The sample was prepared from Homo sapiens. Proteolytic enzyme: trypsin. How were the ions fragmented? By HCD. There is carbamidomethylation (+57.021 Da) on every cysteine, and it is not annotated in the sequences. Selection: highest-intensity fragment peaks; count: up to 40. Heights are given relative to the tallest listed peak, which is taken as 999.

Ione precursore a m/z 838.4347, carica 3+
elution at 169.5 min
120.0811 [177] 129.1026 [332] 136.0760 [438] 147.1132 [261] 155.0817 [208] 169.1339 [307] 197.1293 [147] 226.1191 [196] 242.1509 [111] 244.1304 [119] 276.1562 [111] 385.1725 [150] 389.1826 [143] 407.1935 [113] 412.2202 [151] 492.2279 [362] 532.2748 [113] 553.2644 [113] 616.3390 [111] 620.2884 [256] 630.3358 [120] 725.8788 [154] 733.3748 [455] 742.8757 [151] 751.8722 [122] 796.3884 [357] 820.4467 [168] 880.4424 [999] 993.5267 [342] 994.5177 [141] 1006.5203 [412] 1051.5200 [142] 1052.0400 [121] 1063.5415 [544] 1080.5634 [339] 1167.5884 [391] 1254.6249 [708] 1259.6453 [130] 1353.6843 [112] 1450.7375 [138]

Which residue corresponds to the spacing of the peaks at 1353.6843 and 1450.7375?
The spacing comes out at 97.0532. That corresponds to proline (P), residue mass 97.0528.

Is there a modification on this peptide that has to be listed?
Negative.

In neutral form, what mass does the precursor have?
Computed: 2512.282 Da. Method: (m/z − 1.00728) × 3.

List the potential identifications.
#1 DKPAPGTEPLGPVSSSIFLQSEEK (very high)

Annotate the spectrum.
880.4424 -> y7 | 1254.6249 -> y11 | 1063.5415 -> b11 | 733.3748 -> y6 | 1006.5203 -> b10 | 1167.5884 -> y10 | 492.2279 -> y4 | 796.3884 -> b8 | 993.5267 -> y8 | 1080.5634 -> y9 | 129.1026 -> y1-H2O | 169.1339 -> int(PV-CO) | 147.1132 -> y1 | 620.2884 -> y5 | 155.0817 -> int(PG) | 226.1191 -> b2-H2O | 120.0811 -> imm(F) | 725.8788 -> y13++ | 412.2202 -> b4 | 385.1725 -> int(PGTE) | 197.1293 -> int(PV) | 1450.7375 -> y13 | 751.8722 -> b16-H2O++ | 630.3358 -> b13++ | 244.1304 -> b2 | 532.2748 -> b11++ | 553.2644 -> int(PAPGTE) | 1353.6843 -> y12 | 276.1562 -> y2 | 242.1509 -> int(LQ)